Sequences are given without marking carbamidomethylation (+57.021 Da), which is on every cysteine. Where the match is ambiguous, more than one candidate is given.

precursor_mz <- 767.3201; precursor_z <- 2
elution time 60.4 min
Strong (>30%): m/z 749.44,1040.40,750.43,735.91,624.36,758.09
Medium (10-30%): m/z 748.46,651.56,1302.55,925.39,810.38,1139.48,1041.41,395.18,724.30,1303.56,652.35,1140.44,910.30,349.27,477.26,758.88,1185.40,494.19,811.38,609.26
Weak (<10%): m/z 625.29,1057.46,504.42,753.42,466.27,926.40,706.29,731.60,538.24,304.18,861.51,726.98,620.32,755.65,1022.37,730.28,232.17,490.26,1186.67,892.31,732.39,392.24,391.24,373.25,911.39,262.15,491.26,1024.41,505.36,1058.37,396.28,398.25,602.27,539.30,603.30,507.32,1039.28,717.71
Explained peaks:
262.15	y(2)
349.27	y(3)
477.26	y(4)
624.36	y(5)
753.42	y(6)
810.38	y(7)
925.39	y(8)
1040.40	y(9)
1139.48	y(10)
1302.55	y(11)
232.17	b(2)
395.18	b(3)
494.19	b(4)
609.26	b(5)
724.30	b(6)
910.30	b(8)
1057.46	b(9)
1185.40	b(10)
1022.37	y(9)-H2O
706.29	b(6)-H2O
892.31	b(8)-H2O
1039.28	b(9)-H2O
466.27	a(4)
758.09	prec-H2O^2
396.28	b(3) isotope
625.29	y(5) isotope
811.38	y(7) isotope
911.39	b(8) isotope
926.40	y(8) isotope
1041.41	y(9) isotope
1058.37	b(9) isotope
1140.44	y(10) isotope
1303.56	y(11) isotope
Match: ACYVDDGEFQSSR (confidence 0.99)
Mods: only the fixed ones | Molecular formula: C63H92N18O25S | Theoretical neutral mass: 1532.6202 Da | Error: +3.6 ppm | Intensity explained: 57% | Bond coverage: 10 of 12 | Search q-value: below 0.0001 | Protein match: FAD-binding FR-type domain-containing protein (A0A8W8JC22) | Residues: 367-379 | Protein's organism: Magallana gigas | Residues the ladder does not order: A1-C2, S12-R13

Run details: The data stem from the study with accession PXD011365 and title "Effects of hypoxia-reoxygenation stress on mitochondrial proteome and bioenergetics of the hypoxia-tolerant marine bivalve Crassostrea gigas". Sample: Magallana gigas. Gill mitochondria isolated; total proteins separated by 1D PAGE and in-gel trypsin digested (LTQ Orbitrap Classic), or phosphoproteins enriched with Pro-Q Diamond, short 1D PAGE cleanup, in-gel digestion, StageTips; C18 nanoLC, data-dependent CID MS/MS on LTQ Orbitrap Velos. Recorded for this sample: material: gill mitochondria; extract: phosphoprotein-enriched mitochondrial proteins. Proteins were digested with trypsin. Ions fragmented via CID. Low-resolution MS/MS; allow 0.5 m/z on fragment masses.